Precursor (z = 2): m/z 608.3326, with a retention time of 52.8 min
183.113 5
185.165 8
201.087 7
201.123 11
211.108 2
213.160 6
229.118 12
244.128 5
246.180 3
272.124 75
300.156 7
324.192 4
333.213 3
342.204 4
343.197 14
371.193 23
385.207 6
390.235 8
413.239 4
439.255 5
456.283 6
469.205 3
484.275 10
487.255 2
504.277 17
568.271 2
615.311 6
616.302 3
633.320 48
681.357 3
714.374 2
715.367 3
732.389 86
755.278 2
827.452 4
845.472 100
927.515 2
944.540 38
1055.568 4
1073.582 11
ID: AAEVLVENGSVK (near certain)
Monoisotopic mass: 1214.6507 Da | Mass error: -0.0 ppm | Matched intensity: 94% | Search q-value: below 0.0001 | Source protein: Diaminopimelate decarboxylase (lysA, O67262) | Residues: 391-402 | Species: Aquifex aeolicus | Residues whose order the peaks leave open: V11-K12
Labelled peaks:
mz,ion
845.472,y8
732.389,y7
272.124,b3
633.320,y6
944.540,y9
371.193,b4
504.277,y5
343.197,a4
229.118,internal EV
1073.582,y10
201.123,internal EV-CO
484.275,b5
185.165,internal VL-CO
390.235,y4
201.087,internal AE
300.156,internal AEV
615.311,y6-H2O
213.160,internal VL
456.283,a5
244.128,a3
413.239,internal AEVL
324.192,internal EVL-H2O
342.204,internal EVL
1055.568,y10-H2O
715.367,y7-NH3
333.213,y3
246.180,y2
714.374,y7-H2O
211.108,internal EV-H2O
927.515,y9-NH3
487.255,y5-NH3

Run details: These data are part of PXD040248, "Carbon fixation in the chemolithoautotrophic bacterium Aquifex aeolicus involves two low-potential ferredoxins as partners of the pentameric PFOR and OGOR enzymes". The sample was obtained from Aquifex aeolicus. Experimental condition: strain: VF5; material: cells; medium: SME mineral medium with H2/CO2 and thiosulfate; time: late exponential phase; extract: soluble fraction. Enzyme: trypsin. Recorded with HCD fragmentation (instrument: Q Exactive).